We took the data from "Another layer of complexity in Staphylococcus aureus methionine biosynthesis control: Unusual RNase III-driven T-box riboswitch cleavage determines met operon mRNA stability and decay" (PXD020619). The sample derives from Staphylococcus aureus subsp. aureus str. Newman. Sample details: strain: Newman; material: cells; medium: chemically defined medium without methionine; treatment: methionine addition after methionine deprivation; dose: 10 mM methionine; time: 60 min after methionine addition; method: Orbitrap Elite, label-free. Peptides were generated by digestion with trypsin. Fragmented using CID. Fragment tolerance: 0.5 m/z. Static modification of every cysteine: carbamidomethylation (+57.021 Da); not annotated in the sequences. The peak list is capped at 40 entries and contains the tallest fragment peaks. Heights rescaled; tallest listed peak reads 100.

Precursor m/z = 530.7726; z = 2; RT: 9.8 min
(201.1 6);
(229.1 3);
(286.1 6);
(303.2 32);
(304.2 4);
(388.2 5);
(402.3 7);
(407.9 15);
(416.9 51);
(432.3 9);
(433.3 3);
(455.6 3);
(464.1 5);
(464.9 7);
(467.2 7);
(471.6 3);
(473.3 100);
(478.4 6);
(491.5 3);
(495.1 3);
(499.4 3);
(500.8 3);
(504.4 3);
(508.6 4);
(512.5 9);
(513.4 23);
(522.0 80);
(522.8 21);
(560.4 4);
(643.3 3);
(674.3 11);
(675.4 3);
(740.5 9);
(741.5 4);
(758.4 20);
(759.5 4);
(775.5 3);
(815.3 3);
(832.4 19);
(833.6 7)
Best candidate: DLGTNKEQR, probability 99%
PTMs: none; Precursor mass error: -0.2 ppm; Backbone bonds with an ion: 7 of 8; Neutral mass: 1059.531 Da; Order not shown by the fragments: Q8-R9
Fragment ions:
y2+: 303.2
y3+: 432.3
y4+: 560.4
y5+: 674.3
y6+: 775.5
y6++: 388.2
y7+: 832.4
y7++: 416.9
y8++: 473.3
b2+: 229.1
b3+: 286.1
b7+: 758.4
y7-NH3+: 815.3
y7-H2O++: 407.9
b7-H2O+: 740.5
a2+: 201.1
parent-H2O++: 522.0
y3+ M+1: 433.3
y5+ M+1: 675.4
b7+ M+1: 759.5
y7+ M+1: 833.6